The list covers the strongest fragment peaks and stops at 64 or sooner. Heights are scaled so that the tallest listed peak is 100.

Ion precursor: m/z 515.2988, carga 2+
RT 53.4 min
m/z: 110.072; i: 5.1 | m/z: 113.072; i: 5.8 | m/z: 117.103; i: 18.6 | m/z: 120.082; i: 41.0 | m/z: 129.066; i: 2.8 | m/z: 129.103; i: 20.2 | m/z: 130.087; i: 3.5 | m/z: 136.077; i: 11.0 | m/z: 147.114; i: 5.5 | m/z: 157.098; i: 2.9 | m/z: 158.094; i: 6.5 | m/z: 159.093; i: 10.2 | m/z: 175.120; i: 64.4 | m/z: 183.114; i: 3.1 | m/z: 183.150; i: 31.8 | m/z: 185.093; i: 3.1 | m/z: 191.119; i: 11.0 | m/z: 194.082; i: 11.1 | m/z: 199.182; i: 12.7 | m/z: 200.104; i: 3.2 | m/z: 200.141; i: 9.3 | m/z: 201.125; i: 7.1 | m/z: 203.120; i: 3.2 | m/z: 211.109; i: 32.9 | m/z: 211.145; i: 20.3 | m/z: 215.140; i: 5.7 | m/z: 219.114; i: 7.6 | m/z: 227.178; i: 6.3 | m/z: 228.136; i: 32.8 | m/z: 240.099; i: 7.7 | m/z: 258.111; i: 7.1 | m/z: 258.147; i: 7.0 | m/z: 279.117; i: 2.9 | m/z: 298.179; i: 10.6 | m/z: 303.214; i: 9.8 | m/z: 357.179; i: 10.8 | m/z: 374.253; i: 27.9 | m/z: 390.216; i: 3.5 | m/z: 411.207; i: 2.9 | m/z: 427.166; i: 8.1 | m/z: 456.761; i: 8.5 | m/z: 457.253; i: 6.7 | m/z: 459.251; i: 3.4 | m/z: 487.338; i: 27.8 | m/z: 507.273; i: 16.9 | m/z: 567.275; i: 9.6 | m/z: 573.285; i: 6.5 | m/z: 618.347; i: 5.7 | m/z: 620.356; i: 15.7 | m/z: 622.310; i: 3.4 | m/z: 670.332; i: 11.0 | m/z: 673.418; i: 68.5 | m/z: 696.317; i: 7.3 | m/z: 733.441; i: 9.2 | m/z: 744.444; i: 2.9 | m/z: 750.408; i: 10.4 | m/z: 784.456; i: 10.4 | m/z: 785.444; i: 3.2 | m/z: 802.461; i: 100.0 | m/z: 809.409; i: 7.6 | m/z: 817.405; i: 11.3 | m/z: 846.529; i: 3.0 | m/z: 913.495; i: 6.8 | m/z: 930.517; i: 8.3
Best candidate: VQEWLAKR [99%]
Calculated monoisotopic mass: 1028.5767 Da
Bond coverage: 7 of 7
Residues whose order the peaks leave open: none
Peak annotations:
m/z: 110.072; i: 5.1; assignment: unknown | m/z: 113.072; i: 5.8; assignment: unknown | m/z: 117.103; i: 18.6; assignment: unknown | m/z: 120.082; i: 41.0; assignment: unknown | m/z: 129.066; i: 2.8; assignment: unknown | m/z: 129.103; i: 20.2; assignment: unknown | m/z: 130.087; i: 3.5; assignment: unknown | m/z: 136.077; i: 11.0; assignment: unknown | m/z: 147.114; i: 5.5; assignment: unknown | m/z: 157.098; i: 2.9; assignment: unknown | m/z: 158.094; i: 6.5; assignment: y1-NH3 | m/z: 159.093; i: 10.2; assignment: immonium W | m/z: 175.120; i: 64.4; assignment: y1 | m/z: 183.114; i: 3.1; assignment: unknown | m/z: 183.150; i: 31.8; assignment: unknown | m/z: 185.093; i: 3.1; assignment: unknown | m/z: 191.119; i: 11.0; assignment: unknown | m/z: 194.082; i: 11.1; assignment: unknown | m/z: 199.182; i: 12.7; assignment: unknown | m/z: 200.104; i: 3.2; assignment: unknown | m/z: 200.141; i: 9.3; assignment: a2 | m/z: 201.125; i: 7.1; assignment: unknown | m/z: 203.120; i: 3.2; assignment: unknown | m/z: 211.109; i: 32.9; assignment: b2-NH3 | m/z: 211.145; i: 20.3; assignment: unknown | m/z: 215.140; i: 5.7; assignment: unknown | m/z: 219.114; i: 7.6; assignment: unknown | m/z: 227.178; i: 6.3; assignment: unknown | m/z: 228.136; i: 32.8; assignment: b2 | m/z: 240.099; i: 7.7; assignment: internal QE-H2O | m/z: 258.111; i: 7.1; assignment: internal QE | m/z: 258.147; i: 7.0; assignment: unknown | m/z: 279.117; i: 2.9; assignment: unknown | m/z: 298.179; i: 10.6; assignment: unknown | m/z: 303.214; i: 9.8; assignment: y2 | m/z: 357.179; i: 10.8; assignment: b3 | m/z: 374.253; i: 27.9; assignment: y3 | m/z: 390.216; i: 3.5; assignment: unknown | m/z: 411.207; i: 2.9; assignment: unknown | m/z: 427.166; i: 8.1; assignment: unknown | m/z: 456.761; i: 8.5; assignment: y7-H2O++ | m/z: 457.253; i: 6.7; assignment: y7-NH3++ | m/z: 459.251; i: 3.4; assignment: unknown | m/z: 487.338; i: 27.8; assignment: y4 | m/z: 507.273; i: 16.9; assignment: unknown | m/z: 567.275; i: 9.6; assignment: unknown | m/z: 573.285; i: 6.5; assignment: unknown | m/z: 618.347; i: 5.7; assignment: unknown | m/z: 620.356; i: 15.7; assignment: unknown | m/z: 622.310; i: 3.4; assignment: unknown | m/z: 670.332; i: 11.0; assignment: unknown | m/z: 673.418; i: 68.5; assignment: y5 | m/z: 696.317; i: 7.3; assignment: unknown | m/z: 733.441; i: 9.2; assignment: unknown | m/z: 744.444; i: 2.9; assignment: unknown | m/z: 750.408; i: 10.4; assignment: unknown | m/z: 784.456; i: 10.4; assignment: y6-H2O | m/z: 785.444; i: 3.2; assignment: unknown | m/z: 802.461; i: 100.0; assignment: y6 | m/z: 809.409; i: 7.6; assignment: unknown | m/z: 817.405; i: 11.3; assignment: unknown | m/z: 846.529; i: 3.0; assignment: unknown | m/z: 913.495; i: 6.8; assignment: y7-NH3 | m/z: 930.517; i: 8.3; assignment: y7

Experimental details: The sample is from Homo sapiens. Fragmentation = HCD.